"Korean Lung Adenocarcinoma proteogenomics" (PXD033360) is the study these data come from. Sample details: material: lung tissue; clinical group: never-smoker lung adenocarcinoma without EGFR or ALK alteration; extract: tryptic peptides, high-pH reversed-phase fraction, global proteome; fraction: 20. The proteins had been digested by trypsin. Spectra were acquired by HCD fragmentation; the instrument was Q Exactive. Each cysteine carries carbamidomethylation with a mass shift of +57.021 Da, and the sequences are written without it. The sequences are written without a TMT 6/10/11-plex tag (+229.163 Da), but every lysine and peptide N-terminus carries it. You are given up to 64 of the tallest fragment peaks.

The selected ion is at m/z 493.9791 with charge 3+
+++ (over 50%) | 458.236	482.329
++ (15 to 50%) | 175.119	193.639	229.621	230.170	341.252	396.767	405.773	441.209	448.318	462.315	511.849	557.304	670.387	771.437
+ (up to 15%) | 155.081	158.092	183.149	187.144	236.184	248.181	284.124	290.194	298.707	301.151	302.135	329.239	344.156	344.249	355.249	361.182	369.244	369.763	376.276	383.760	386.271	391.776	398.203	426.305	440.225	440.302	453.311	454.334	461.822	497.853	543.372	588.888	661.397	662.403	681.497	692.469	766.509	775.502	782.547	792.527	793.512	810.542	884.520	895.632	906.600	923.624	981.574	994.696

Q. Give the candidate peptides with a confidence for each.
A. RLPLTLVPGER
Certainty: 99%

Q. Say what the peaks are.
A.
internal PG 155.081
y1-17 158.092
y1 175.119
b1^2 193.639
y4^2 229.621
cleaved tag 230.170
internal PGE 284.124
b3-17^2 290.194
b3^2 298.707
y3-17 344.156
b4^2 355.249
y3 361.182
b1 386.271
b5-18^2 396.767
b5^2 405.773
y4-18 440.225
y4-17 441.209
b6-18^2 453.311
y4 458.236
b6^2 462.315
b2-17 482.329
b7^2 511.849
y5 557.304
b9^2 588.888
y6 670.387
b4-17 692.469
y7 771.437
a5 782.547
b5-18 792.527
b5-17 793.512
b5 810.542
y8 884.520
a6 895.632
b6-17 906.600
b6 923.624
y9 981.574

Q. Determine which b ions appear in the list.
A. b1, b3, b4, b5, b6, b7 and b9.

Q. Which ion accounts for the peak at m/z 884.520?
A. mz=884.520; ion=y8; description=the last 8 residues (LTLVPGER), charge 1+

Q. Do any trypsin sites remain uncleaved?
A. 1, located after R1.

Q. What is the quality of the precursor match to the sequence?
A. The calculated m/z comes out at 493.9785, for an error of +1.3 ppm.